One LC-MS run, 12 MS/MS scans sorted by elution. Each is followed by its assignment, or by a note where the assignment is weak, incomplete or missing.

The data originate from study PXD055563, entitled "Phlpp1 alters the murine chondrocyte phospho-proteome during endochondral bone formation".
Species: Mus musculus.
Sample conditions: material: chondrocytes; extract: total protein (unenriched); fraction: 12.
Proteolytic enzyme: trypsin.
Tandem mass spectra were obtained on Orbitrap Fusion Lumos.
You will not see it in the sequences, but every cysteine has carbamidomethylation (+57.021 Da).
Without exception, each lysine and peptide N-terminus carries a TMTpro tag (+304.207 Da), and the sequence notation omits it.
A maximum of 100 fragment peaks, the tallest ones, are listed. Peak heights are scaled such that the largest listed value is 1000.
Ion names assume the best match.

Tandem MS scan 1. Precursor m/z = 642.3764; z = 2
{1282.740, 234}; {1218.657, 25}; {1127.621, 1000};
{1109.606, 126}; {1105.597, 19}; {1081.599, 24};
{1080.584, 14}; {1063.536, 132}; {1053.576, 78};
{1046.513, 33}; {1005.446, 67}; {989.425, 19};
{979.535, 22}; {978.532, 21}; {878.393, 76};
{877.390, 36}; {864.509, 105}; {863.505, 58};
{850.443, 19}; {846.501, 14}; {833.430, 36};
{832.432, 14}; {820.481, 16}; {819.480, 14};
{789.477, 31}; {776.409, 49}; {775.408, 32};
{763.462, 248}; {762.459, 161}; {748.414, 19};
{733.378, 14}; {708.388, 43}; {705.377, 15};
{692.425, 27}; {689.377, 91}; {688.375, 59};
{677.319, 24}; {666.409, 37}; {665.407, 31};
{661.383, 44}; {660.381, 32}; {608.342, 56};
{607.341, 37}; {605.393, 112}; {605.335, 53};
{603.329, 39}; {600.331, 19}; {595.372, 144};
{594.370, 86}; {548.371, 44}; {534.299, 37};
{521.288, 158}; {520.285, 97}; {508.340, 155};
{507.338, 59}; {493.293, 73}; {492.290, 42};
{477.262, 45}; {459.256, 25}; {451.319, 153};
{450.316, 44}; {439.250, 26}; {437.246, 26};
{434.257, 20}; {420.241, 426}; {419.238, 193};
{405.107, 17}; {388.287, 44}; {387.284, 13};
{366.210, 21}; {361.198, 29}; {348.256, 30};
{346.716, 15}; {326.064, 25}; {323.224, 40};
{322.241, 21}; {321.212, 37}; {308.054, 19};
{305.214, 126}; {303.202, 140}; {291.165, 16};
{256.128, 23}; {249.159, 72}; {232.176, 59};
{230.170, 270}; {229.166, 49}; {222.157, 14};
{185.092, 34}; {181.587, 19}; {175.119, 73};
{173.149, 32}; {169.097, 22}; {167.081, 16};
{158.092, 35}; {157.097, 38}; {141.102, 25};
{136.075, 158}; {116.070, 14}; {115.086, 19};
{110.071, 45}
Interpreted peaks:
451.319  y1 +K
508.340  y2 +G
595.372  y3 +S
692.425  y4 +P
346.716  y4++
763.462  y5 +A
434.257  b1 +E
521.288  b2 +S
689.377  b4 +AP
776.409  b5 +S
833.430  b6 +G
493.293  a2
661.383  a4
748.414  a5
305.214  whole tag
Assignment: ESAPSGK
Confidence in the match: 50%
Competing matches: ESPSAGK (confidence 20%); none of these (confidence 30%)
Another sequence also explains some of the peaks.

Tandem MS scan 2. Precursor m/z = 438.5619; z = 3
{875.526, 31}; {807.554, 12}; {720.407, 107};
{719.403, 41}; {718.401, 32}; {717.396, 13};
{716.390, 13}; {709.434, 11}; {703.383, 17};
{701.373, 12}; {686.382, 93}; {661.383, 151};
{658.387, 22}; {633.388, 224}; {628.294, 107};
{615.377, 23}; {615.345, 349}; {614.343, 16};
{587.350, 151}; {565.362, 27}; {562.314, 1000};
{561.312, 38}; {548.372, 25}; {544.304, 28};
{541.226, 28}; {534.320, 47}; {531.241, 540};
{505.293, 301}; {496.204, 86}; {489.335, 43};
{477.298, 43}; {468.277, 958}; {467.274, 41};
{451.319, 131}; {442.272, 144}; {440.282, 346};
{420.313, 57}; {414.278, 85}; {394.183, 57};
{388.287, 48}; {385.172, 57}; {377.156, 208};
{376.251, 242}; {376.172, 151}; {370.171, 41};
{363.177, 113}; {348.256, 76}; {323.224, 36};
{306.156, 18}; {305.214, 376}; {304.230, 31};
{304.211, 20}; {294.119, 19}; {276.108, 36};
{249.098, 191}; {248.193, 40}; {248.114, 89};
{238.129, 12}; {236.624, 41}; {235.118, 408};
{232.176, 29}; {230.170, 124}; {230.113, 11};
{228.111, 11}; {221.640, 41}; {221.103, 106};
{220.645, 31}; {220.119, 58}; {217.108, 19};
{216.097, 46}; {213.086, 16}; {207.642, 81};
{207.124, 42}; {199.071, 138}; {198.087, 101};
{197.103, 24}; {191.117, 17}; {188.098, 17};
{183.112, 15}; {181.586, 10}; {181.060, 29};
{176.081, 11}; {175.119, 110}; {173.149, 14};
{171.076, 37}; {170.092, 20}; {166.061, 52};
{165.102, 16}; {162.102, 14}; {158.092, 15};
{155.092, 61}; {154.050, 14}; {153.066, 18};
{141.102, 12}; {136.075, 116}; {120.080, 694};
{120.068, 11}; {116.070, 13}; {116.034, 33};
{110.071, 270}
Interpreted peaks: none made
Assignment: no peptide assigned

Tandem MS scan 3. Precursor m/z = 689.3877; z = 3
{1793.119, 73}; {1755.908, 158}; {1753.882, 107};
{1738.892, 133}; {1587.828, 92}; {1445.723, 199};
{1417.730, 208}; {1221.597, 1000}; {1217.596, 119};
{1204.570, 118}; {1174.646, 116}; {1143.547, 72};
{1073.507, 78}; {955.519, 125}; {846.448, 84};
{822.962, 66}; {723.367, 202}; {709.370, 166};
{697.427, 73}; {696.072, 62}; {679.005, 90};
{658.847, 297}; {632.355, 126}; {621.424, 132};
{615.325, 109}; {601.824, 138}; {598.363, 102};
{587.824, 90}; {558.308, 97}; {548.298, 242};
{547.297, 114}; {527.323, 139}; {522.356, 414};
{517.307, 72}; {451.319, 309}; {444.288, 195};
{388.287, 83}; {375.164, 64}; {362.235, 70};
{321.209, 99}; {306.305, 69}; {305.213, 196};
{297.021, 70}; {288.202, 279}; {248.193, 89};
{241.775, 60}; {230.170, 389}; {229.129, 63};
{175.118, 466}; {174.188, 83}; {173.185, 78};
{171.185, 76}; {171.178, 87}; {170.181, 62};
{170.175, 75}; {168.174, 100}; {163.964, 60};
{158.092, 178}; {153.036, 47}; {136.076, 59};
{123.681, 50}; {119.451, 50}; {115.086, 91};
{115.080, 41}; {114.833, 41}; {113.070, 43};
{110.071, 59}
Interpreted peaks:
451.319  y1 +K
522.356  y2 +A
621.424  y3 +V
558.308  b8++
601.824  b9++ +S
658.847  b10++ +N
1445.723  b11 +E
723.367  b11++
1587.828  y13-H2O
598.363  b3-NH3
697.427  b4-NH3
1417.730  a11
305.213  whole tag
Assignment: RPGVTGENSNEVAK
Confidence in the match: 90%
Competing matches: none close

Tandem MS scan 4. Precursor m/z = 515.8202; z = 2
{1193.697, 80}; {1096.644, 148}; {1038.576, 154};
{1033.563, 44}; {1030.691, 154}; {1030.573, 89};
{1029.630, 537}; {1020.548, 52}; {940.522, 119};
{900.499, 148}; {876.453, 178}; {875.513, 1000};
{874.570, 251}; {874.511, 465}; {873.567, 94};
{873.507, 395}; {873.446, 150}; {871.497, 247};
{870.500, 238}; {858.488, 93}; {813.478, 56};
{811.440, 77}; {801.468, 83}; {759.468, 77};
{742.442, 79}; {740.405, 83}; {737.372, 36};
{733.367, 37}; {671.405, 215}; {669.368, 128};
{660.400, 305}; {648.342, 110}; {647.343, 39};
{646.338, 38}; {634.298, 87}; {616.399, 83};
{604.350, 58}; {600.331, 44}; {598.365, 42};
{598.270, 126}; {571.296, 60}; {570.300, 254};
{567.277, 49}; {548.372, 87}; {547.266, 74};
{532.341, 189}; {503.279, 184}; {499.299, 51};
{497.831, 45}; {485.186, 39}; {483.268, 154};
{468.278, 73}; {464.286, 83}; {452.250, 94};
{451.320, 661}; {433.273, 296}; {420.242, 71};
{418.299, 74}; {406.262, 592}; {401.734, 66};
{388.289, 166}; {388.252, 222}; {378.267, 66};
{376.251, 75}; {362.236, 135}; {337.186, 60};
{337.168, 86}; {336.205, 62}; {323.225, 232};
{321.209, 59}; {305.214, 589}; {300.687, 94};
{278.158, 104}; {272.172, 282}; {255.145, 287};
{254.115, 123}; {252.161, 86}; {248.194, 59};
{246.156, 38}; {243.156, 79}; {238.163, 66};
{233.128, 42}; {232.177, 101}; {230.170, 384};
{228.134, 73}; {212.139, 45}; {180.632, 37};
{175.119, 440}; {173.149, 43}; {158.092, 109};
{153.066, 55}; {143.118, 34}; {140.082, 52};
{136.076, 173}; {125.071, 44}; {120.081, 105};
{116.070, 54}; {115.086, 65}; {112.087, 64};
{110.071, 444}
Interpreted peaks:
175.119  y1 +R
272.172  y2 +P
499.299  y5 +GGL
598.365  y6 +V
362.236  b1 +G
433.273  b2 +A
532.341  b3 +V
759.468  b6 +GGL
158.092  y1-NH3
255.145  y2-NH3
112.087  Imm-R-NH3
305.214  whole tag
Assignment: GAVGGLPR
Confidence in the match: 35%
Competing matches: none of these (confidence 65%)

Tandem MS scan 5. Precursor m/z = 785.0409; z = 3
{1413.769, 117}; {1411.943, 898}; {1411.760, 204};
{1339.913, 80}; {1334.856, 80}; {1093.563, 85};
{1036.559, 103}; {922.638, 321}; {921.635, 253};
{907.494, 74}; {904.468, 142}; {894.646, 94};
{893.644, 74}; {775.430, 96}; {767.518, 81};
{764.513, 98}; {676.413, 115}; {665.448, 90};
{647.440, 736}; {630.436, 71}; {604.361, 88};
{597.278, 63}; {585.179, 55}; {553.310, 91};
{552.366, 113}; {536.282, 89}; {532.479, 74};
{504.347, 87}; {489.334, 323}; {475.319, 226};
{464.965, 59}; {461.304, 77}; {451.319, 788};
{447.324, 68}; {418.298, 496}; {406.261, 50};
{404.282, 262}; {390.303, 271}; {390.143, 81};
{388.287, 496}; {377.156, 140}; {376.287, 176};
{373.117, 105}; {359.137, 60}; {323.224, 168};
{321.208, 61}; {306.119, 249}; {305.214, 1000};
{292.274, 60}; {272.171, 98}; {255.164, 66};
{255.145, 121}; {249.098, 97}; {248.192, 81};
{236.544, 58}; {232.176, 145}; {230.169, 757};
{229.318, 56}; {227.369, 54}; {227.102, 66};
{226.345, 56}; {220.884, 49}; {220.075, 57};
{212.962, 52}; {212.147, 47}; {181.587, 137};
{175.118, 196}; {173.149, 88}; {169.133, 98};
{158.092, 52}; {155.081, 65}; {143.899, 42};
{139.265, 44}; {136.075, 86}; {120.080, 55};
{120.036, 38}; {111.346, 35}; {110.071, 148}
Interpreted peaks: none made
Assignment: not identified

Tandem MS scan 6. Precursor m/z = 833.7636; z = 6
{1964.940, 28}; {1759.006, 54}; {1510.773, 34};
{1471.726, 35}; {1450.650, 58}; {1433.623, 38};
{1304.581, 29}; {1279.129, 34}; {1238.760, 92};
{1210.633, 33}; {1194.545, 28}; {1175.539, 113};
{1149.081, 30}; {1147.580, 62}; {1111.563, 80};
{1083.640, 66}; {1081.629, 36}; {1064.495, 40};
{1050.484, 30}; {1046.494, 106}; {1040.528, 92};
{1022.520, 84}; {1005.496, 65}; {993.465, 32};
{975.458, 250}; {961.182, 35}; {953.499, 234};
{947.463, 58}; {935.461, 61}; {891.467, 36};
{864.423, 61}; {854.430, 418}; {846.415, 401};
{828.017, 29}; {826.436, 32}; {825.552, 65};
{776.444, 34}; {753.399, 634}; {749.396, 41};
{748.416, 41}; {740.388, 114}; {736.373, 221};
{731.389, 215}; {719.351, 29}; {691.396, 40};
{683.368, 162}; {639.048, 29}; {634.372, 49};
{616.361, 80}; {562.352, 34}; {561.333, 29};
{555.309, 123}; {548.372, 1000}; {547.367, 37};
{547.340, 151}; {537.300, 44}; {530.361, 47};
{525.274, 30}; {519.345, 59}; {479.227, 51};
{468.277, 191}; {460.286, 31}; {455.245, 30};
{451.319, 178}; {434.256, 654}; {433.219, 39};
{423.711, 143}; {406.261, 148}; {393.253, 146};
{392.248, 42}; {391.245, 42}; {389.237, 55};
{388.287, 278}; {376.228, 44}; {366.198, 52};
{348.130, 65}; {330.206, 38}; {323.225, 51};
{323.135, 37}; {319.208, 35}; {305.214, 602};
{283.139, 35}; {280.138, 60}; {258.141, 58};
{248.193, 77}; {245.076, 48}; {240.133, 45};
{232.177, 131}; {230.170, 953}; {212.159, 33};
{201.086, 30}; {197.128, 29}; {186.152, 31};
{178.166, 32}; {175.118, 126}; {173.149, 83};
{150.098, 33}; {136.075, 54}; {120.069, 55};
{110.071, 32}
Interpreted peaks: none made
Assignment: no reliable match

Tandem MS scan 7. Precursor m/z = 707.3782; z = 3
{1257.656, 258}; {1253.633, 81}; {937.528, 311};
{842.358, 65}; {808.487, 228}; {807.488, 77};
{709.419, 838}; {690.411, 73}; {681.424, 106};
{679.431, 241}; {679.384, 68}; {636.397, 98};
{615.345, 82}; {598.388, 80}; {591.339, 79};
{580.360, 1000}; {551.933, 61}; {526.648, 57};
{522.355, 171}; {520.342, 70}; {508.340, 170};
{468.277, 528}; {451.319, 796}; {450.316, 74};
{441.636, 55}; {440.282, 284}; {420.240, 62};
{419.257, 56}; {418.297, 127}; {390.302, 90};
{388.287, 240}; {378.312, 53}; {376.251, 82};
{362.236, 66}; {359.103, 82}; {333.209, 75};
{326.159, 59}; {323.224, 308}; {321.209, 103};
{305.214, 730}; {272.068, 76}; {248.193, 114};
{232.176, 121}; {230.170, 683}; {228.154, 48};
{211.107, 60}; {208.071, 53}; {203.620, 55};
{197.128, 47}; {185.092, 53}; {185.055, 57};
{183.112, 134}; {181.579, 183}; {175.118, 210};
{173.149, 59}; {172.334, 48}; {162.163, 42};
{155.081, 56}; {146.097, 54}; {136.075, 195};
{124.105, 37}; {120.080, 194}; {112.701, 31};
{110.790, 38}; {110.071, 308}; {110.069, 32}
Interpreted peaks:
451.319  y1 +K
580.360  y2 +E
679.431  y3 +V
807.488  y4 +Q
468.277  b1 +Y
709.419  b3 +LQ
808.487  b4 +V
937.528  b5 +E
440.282  a1
681.424  a3
136.075  Imm-Y
305.214  whole tag
Assignment: YLQVECDTQVEK
Confidence in the match: 98%
Competing matches: none close

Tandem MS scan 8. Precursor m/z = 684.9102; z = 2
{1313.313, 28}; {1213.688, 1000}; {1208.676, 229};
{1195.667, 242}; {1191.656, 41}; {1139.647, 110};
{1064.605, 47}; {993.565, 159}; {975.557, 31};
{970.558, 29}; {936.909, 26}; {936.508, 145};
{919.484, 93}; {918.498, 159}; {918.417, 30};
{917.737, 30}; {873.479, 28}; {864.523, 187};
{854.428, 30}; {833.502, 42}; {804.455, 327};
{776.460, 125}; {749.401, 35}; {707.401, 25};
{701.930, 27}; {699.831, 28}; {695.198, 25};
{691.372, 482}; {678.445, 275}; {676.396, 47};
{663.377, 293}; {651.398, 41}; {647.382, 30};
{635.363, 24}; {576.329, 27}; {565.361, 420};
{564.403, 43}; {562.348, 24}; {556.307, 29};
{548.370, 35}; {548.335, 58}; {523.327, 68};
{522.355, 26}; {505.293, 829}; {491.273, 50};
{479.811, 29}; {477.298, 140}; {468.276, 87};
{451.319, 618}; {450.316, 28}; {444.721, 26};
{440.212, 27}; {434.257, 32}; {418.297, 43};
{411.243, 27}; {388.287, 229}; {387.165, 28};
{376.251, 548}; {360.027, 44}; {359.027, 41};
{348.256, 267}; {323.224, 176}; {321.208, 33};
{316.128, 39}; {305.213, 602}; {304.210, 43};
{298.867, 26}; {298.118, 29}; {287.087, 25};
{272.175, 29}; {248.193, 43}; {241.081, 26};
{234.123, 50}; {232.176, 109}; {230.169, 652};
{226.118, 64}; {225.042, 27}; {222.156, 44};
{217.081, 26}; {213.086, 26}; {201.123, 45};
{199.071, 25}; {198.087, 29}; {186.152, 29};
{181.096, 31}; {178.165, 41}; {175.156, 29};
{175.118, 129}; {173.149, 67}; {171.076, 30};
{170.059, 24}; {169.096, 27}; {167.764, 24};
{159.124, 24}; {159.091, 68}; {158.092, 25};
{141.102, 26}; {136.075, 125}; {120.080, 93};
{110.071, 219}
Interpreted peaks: none made
Assignment: unknown

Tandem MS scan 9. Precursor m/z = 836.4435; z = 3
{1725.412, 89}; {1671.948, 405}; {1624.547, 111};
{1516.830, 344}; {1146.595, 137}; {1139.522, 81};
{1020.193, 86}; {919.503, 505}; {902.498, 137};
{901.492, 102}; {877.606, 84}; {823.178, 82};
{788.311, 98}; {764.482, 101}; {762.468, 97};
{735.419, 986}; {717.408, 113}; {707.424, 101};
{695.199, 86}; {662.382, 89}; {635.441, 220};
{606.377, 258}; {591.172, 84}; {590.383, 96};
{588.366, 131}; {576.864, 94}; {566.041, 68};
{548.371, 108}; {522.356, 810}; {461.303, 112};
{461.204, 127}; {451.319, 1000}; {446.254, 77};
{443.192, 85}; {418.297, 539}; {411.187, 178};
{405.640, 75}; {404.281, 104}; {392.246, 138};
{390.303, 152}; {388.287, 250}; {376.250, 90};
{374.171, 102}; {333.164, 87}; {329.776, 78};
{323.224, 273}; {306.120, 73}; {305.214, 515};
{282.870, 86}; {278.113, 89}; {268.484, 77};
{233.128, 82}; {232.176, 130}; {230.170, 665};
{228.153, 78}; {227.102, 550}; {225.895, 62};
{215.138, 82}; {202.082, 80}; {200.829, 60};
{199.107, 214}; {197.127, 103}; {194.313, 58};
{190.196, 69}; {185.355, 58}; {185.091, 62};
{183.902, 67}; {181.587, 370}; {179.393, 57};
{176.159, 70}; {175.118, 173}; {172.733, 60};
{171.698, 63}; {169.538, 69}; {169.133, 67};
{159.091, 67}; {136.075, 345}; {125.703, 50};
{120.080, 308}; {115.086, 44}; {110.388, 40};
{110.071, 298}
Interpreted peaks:
451.319  y1 +K
522.356  y2 +A
635.441  y3 +I
764.482  y4 +E
418.297  b1 +L
606.377  b3 +ST
735.419  b4 +E
919.503  b6 +PS
588.366  b3-H2O
717.408  b4-H2O
901.492  b6-H2O
390.303  a1
707.424  a4
374.171  int. PEF
411.187  int. EPSP
461.204  int. SPEF
120.080  Imm-F
136.075  Imm-Y
305.214  whole tag
Assignment: LSTEPSPEFSNYSEIAK
Confidence in the match: 99%
Competing matches: none close

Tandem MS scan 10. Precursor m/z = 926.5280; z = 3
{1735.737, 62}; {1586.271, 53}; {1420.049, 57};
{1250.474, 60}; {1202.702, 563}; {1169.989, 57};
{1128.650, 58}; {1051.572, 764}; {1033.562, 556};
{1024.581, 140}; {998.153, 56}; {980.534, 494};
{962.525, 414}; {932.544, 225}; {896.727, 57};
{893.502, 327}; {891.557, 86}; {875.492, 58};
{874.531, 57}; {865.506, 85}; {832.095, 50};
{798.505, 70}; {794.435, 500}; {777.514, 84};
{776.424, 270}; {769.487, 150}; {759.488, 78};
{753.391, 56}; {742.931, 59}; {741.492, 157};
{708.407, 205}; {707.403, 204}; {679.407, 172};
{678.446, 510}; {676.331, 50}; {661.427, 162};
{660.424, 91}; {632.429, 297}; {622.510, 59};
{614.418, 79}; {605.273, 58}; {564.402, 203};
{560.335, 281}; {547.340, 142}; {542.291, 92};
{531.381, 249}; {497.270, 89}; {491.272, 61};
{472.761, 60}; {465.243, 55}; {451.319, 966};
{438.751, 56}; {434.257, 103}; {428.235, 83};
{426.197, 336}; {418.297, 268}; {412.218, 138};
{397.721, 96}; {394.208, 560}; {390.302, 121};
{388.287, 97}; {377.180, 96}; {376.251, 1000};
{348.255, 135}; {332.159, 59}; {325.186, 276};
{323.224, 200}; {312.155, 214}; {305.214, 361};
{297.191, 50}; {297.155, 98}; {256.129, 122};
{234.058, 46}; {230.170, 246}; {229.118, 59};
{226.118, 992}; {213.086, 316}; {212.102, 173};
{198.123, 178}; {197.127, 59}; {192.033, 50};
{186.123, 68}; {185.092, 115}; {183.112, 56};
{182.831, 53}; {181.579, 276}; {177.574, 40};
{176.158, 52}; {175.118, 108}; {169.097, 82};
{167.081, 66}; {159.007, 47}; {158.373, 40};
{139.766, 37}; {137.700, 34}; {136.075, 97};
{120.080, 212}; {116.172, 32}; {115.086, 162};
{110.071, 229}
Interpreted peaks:
451.319  y1 +K
564.402  y2 +L
678.446  y3 +N
777.514  y4 +V
891.557  y5 +N
1202.702  y8 +PDV
376.251  b1 +A
560.335  b3 +PS
707.403  b4 +F
794.435  b5 +S
893.502  b6 +V
980.534  b7 +S
1051.572  b8 +A
874.531  y5-NH3
742.931  y11-NH3++
776.424  b5-H2O
875.492  b6-H2O
962.525  b7-H2O
1033.562  b8-H2O
348.255  a1
679.407  a4
865.506  a6
167.081  int. PS-H2O
169.097  int. AP
185.092  int. PS
198.123  int. PQ-CO
213.086  int. PD
226.118  int. PQ
256.129  int. SAP
297.155  int. APQ
312.155  int. PDV
325.186  int. PQV
332.159  int. PSF
412.218  int. PQVS
426.197  int. PDVN
120.080  Imm-F
305.214  whole tag
Assignment: APSFSVSAPQVSIPDVNVNLK
Confidence in the match: 99%
Competing matches: none close

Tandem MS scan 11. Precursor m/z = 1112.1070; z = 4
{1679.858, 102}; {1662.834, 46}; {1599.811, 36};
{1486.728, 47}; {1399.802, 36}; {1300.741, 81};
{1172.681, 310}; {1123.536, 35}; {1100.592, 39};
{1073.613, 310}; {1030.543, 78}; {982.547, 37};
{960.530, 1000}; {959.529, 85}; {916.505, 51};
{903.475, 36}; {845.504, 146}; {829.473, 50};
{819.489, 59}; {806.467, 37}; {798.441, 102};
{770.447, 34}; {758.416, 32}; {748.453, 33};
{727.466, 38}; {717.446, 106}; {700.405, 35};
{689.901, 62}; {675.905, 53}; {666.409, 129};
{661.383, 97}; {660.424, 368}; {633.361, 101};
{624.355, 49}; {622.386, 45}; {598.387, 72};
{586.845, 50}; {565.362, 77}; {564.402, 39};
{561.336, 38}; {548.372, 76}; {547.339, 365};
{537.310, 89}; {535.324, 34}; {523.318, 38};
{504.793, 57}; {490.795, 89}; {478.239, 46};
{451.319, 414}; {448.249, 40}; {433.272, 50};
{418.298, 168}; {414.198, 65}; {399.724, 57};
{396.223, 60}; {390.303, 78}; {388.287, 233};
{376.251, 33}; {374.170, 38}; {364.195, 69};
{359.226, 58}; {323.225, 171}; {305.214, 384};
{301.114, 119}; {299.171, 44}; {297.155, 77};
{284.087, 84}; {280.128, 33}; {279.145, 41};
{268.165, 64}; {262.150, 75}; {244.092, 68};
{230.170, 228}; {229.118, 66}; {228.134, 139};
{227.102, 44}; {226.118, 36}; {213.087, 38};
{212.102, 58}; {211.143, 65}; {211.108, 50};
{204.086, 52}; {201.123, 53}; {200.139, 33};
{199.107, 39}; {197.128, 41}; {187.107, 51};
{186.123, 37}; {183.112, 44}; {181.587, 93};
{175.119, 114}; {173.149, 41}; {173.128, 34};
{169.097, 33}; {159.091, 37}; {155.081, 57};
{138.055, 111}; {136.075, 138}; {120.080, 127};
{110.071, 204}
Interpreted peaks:
451.319  y1 +K
565.362  y2 +N
666.409  y3 +T
829.473  y4 +Y
916.505  y5 +S
1030.543  y6 +N
1679.858  y11
418.298  b1 +L
547.339  b2 +E
660.424  b3 +I
717.446  b4 +G
845.504  b5 +Q
960.530  b6 +D
1073.613  b7 +L
1172.681  b8 +V
1300.741  b9 +Q
1399.802  b10 +V
1662.834  y11-NH3
390.303  a1
169.097  int. VS-H2O
173.128  int. TV-CO
183.112  int. TV-H2O
187.107  int. VS
199.107  int. PE-CO
200.139  int. VQ-CO
201.123  int. TV
227.102  int. PE
228.134  int. VQ
229.118  int. DL
244.092  int. QD
299.171  int. IGQ
301.114  int. GQD
374.170  int. PEF
414.198  int. IGQD
748.453  int. DTVK
806.467  int. KPEF
120.080  Imm-F
136.075  Imm-Y
305.214  whole tag
Assignment: LEIGQDLVQVSVAQYADTVKPEFYLNSYTNK
Confidence in the match: 99%
Competing matches: none close

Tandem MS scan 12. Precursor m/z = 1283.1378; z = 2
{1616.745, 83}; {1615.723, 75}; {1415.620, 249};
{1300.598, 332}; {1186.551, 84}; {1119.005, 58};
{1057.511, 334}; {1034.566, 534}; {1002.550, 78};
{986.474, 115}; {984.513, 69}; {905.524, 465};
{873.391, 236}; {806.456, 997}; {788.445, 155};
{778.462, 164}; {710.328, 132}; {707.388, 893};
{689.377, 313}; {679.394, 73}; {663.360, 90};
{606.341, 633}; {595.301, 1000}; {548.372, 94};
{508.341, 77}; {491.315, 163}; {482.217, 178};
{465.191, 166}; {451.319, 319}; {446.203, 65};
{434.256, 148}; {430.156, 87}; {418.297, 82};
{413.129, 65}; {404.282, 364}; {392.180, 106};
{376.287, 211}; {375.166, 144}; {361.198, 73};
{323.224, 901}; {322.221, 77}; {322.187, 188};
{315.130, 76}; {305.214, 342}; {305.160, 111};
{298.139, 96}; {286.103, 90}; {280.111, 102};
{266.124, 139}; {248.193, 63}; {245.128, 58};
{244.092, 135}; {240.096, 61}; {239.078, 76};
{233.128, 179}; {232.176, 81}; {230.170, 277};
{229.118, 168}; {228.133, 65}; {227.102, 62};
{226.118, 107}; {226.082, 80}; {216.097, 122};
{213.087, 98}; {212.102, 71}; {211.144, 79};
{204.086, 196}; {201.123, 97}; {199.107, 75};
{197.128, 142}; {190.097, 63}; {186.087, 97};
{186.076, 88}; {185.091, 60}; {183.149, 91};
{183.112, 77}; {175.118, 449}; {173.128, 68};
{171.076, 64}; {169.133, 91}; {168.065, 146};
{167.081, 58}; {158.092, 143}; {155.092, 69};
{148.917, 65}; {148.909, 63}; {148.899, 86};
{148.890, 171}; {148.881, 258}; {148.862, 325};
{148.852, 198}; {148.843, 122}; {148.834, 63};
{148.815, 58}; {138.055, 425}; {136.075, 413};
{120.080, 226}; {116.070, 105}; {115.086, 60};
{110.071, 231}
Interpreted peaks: none made
Assignment: not identified